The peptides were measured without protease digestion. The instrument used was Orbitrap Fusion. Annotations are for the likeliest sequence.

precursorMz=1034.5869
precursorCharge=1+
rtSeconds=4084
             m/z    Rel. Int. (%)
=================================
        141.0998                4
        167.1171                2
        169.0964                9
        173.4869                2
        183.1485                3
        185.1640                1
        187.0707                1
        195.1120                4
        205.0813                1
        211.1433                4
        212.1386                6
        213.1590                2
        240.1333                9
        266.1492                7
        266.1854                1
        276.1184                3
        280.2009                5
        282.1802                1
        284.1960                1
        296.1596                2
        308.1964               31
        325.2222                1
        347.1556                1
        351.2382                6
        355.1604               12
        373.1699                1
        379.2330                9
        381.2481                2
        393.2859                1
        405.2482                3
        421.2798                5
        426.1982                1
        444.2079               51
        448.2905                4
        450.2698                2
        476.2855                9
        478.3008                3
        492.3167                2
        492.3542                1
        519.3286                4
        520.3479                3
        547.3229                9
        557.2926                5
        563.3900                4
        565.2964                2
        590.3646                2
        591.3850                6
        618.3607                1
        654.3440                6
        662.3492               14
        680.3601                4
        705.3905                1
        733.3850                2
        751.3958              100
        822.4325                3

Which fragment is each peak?
y2 +DA = 205.0813; y3 +A = 276.1184; y4 +A = 347.1556; y5 +P = 444.2079; y6 +L = 557.2926; y7 +P = 654.3440; y8 +P = 751.3958; y9 +A = 822.4325; b2 +LV = 213.1590; b3 +A = 284.1960; b4 +P = 381.2481; b5 +P = 478.3008; b6 +L = 591.3850; y2-H2O = 187.0707; y5-H2O = 426.1982; y8-H2O = 733.3850; a2 = 185.1640; a6 = 563.3900; PP-CO internal = 167.1171; AP internal = 169.0964; PL-CO internal = 183.1485; PP internal = 195.1120; PL internal = 211.1433; PAA internal = 240.1333; APP internal = 266.1492; LPA internal = 282.1802; PPL internal = 308.1964; PAAD internal = 355.1604; APPL internal = 379.2330; PPLP internal = 405.2482; PLPAA internal = 450.2698; PPLPA internal = 476.2855; PPLPAA internal = 547.3229; PLPAAD internal = 565.2964

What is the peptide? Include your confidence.
LVAPPLPAADA 0.99

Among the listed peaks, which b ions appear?
b2, b3, b4, b5 and b6.

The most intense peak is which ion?
What appears at m/z 751.3958 is y8, namely the last 8 residues (PPLPAADA), charge 1+.

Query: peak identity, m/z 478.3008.
Peak m/z 478.3008 -> b5: the first 5 residues (LVAPP), charge 1+.